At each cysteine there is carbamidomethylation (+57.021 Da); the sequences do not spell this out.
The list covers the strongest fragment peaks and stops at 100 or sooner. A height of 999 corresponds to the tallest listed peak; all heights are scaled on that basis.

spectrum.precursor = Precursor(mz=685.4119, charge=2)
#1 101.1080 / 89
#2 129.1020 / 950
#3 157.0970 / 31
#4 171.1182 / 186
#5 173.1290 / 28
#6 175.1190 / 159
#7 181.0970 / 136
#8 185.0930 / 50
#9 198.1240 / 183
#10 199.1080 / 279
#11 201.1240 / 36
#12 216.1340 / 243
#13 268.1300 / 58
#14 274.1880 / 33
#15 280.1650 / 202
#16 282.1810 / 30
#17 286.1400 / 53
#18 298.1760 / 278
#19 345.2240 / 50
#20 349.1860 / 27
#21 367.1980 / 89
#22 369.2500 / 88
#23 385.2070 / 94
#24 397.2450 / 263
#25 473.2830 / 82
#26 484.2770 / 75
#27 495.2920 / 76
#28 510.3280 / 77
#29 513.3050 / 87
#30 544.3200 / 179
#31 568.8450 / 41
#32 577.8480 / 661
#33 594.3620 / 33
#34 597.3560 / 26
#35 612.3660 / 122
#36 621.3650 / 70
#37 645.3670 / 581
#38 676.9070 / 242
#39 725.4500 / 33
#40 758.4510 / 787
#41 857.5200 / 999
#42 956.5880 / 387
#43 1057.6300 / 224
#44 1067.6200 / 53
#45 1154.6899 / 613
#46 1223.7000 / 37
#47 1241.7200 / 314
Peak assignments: 175.12 y1 +R; 274.19 y2 +V; 345.22 y3 +A; 473.28 y4 +Q; 544.32 y5 +A; 645.37 y6 +T; 758.45 y7 +I; 857.52 y8 +V; 956.59 y9 +V; 1057.63 y10 +T; 1154.69 y11 +P; 577.85 y11++; 1241.72 y12 +S; 621.37 y12++; 216.13 b2 +KS; 513.31 b5 +PTV; 612.37 b6 +V; 725.45 b7 +I; 568.85 y11-H2O++; 1223.70 y12-H2O; 198.12 b2-H2O; 199.11 b2-NH3; 495.29 b5-H2O; 594.36 b6-H2O; 298.18 b6-NH3++; 101.11 a1; 157.10 int. SP-CO; 173.13 int. TV-CO; 185.09 int. SP; 201.12 int. TV; 268.13 int. SPT-H2O; 286.14 int. SPT; 385.21 int. SPTV; 397.25 int. PTVV; 510.33 int. PTVVI
Rank 1: KSPTVVITAQAVR
Confidence: 99%
Lower-ranked matches: none in contention
Formula: C60H108N18O18 | Calculated monoisotopic mass: 1368.8089 Da | Explained intensity: 78% | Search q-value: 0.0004 | Precursor neutral mass: 1368.809 Da

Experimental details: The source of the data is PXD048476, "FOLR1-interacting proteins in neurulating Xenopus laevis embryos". Species: Xenopus laevis. Peptides were produced with trypsin as the protease. The mass spectrometer was Q Exactive.